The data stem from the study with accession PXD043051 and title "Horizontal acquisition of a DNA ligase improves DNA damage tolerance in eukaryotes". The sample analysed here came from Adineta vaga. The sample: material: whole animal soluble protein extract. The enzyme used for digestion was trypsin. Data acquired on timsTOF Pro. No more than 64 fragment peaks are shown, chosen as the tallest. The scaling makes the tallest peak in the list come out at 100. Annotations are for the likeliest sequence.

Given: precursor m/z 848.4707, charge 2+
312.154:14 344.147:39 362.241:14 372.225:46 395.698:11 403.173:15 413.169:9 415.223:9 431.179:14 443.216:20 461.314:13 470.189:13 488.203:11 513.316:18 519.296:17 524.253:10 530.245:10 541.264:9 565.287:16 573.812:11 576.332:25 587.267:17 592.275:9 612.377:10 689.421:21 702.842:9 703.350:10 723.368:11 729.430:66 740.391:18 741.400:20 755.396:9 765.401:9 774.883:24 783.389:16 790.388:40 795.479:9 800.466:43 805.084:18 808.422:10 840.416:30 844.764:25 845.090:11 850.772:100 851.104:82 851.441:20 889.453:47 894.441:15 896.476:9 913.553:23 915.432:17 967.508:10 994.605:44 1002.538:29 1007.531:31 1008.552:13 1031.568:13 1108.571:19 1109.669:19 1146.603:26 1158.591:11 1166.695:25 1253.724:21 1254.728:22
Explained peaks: 372.225 -> y3 +PQK | 519.296 -> y4 +F | 729.430 -> y6 +PL | 800.466 -> y7 +A | 913.553 -> y8 +I | 1109.669 -> y10 +PV | 1166.695 -> y11 +G | 1253.724 -> y12 +S | 344.147 -> b3 +VDE | 443.216 -> b4 +V | 530.245 -> b5 +S | 587.267 -> b6 +G | 783.389 -> b8 +PV | 896.476 -> b9 +I | 967.508 -> b10 +A | 755.396 -> a8 | 431.179 -> int DEVS | 1254.728 -> y12 13C
Best candidate: VDEVSGPVIAPLFPQK
Reliability: very strong
Formula: C79H126N18O23; Calculated mass: 1694.9243 Da; Intensity explained: 31%; Bond coverage: 9 of 15; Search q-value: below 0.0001